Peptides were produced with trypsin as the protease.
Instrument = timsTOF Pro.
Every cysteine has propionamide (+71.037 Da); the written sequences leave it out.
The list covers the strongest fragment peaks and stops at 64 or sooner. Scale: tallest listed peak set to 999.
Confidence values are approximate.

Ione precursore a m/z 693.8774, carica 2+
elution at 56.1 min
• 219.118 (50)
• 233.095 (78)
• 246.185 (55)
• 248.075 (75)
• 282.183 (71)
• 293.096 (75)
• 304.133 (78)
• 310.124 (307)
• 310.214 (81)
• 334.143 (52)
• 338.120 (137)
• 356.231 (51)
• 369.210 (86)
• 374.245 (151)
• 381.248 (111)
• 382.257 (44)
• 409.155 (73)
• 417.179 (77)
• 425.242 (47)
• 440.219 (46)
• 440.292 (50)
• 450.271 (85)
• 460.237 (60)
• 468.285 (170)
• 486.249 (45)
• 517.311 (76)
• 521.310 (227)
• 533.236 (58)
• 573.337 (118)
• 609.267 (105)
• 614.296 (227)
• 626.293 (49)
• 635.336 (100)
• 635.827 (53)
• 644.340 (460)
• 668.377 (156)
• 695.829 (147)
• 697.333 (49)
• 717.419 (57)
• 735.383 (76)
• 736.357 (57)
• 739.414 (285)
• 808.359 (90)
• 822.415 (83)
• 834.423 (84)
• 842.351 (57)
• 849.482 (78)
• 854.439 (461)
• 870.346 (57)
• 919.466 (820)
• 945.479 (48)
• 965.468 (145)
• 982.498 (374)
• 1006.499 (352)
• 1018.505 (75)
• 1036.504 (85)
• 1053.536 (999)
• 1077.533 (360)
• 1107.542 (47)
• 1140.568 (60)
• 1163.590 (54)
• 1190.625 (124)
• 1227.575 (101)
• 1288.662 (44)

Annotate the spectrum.
282.183: internal PLA, 310.214: b3, 369.210: internal PLAS, 381.248: b4, 450.271: b5-H2O, 460.237: y9^2+, 468.285: b5, 517.311: y5, 635.336: y13-H2O^2+, 635.827: y13-NH3^2+, 644.340: y13^2+, 735.383: y7, 822.415: y8, 919.466: y9, 1006.499: y10, 1077.533: y11, 1190.625: y12

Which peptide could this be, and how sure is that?
VPLASPSSMSAALR
ID confidence: high

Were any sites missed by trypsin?
No missed cleavages.

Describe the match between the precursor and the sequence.
Using the theoretical m/z of 693.8741, one obtains an error of +4.7 ppm.

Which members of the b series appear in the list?
b3, b4 and b5.

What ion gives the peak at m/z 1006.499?
The peak at m/z 1006.499 is y10: the last 10 residues (SPSSMSAALR), charge 1+.